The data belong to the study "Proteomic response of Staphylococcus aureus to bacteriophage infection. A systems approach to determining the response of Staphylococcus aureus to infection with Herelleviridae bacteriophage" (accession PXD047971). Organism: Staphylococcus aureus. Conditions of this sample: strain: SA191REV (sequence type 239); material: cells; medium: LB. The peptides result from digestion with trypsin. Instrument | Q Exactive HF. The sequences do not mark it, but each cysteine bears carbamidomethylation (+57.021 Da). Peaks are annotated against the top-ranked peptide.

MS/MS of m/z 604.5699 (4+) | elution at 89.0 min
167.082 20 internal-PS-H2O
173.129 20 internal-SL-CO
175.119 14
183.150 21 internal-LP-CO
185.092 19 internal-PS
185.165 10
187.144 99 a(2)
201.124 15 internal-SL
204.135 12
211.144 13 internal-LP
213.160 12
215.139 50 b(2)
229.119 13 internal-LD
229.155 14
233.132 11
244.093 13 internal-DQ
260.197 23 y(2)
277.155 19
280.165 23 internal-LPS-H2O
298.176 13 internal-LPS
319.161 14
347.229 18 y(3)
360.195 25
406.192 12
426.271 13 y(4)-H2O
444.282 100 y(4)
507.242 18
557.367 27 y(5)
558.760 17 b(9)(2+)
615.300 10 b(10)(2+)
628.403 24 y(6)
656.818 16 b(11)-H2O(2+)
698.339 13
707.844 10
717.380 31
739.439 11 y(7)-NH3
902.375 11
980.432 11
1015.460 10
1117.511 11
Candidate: TLFSTHYHELTTLDQALPSLK
Estimated confidence: good
Modifications: none
Precursor error: +1.0 ppm
Backbone bonds with an ion: 8 of 20
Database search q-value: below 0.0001